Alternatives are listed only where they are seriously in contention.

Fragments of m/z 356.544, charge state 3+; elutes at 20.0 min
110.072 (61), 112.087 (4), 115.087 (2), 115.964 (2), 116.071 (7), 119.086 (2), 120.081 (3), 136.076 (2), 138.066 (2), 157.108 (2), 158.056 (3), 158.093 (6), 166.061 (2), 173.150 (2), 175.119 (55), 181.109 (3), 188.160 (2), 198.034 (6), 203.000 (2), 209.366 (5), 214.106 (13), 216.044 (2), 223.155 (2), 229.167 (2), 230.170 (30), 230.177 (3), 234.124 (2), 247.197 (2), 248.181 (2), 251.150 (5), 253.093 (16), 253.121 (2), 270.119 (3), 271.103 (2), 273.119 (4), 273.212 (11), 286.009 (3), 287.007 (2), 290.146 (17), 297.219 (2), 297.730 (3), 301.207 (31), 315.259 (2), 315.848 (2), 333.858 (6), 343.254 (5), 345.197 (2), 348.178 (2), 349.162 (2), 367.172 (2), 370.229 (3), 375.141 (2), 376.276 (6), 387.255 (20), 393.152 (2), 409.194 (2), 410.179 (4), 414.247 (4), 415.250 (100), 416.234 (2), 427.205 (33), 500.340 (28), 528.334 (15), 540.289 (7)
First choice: (tmt)-ANLLHDR, 99%
Molecular formula: C43[13C]4H79N14[15N]O13
Matched intensity: 80%
Bond coverage: 6 of 6
Organism: Homo sapiens
Precursor neutral mass: 1066.610 Da
Matched peaks:
mz,ion
110.072,imm H
112.087,imm R-NH3
157.108,y1-H2O
158.093,y1-NH3
175.119,y1
214.106,y3++
223.155,int. LH-CO
230.170,tag ion
251.150,int. LH
253.093,int. HD
273.119,y2-NH3
273.212,a1
290.146,y2
301.207,b1
387.255,a2
409.194,y3-H2O
410.179,y3-NH3
415.250,b2
427.205,y3
500.340,a3
528.334,b3
540.289,y4

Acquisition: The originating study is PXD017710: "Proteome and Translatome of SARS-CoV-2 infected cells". The analysed material came from Homo sapiens. The sample: run type: fraction series; material: cells; fraction: 4. Enzyme: trypsin. Instrument: Q Exactive HF, HCD.